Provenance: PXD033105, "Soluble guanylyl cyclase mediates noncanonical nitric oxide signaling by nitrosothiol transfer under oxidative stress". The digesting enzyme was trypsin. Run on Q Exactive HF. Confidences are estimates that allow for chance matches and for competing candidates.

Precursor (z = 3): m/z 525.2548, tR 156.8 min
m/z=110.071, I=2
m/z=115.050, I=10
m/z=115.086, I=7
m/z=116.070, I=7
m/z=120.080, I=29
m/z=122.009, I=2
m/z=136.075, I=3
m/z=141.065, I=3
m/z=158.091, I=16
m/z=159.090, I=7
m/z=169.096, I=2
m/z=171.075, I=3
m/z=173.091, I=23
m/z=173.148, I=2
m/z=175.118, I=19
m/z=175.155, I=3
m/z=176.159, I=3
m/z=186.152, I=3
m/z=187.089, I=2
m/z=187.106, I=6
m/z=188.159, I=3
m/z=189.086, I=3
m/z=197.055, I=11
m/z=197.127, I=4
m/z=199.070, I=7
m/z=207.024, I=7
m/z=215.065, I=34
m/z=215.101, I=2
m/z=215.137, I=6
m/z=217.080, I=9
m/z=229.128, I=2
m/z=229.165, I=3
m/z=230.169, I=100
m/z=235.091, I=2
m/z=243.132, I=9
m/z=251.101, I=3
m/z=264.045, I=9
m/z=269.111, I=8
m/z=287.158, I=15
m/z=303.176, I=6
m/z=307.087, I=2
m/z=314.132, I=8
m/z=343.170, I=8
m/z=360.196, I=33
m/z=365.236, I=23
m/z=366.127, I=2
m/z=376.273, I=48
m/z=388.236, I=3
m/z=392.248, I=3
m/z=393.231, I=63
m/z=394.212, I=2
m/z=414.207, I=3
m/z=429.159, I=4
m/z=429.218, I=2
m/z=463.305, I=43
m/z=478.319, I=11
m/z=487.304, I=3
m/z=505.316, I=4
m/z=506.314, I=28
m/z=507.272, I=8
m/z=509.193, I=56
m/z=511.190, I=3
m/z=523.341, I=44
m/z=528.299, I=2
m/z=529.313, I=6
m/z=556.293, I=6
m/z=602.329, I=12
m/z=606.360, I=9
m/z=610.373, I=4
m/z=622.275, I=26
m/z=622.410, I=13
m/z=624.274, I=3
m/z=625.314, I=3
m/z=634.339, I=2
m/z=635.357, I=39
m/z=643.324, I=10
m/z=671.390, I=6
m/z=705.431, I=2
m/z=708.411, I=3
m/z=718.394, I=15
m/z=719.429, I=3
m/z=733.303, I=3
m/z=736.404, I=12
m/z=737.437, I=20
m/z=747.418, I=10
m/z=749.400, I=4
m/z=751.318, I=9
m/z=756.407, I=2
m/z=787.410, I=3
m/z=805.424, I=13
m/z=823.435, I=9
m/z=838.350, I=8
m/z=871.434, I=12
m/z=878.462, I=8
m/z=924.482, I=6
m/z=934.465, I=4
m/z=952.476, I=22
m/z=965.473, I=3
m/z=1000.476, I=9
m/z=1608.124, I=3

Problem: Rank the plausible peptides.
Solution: [TMT6plex]-YIETSELC[Methylthio]GGAR
ID confidence: 0.99

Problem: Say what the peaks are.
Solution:
imm(Y)	136.08
y1-NH3	158.09
y1	175.12
y2-NH3	229.13
tag ion	230.17
int. C[Methylthio]GG	264.05
y3	303.18
y4-NH3	343.17
y4	360.20
a1	365.24
b1	393.23
a2	478.32
b2	506.31
y5	509.19
y6	622.28
b3	635.36
a4	708.41
b4-H2O	718.39
y7-H2O	733.30
b4	736.40
y7	751.32
b5-H2O	805.42
b5	823.44
y8	838.35
a6	924.48
b6-H2O	934.47
b6	952.48
Probable second peptide in the scan: [TMT6plex]-YYSLDELSK[TMT6plex] [z=3] - y1 376.27, y2 463.31, b2 556.29, b3 643.32, y4 705.43, b4 756.41, b5 871.43, b6 1000.48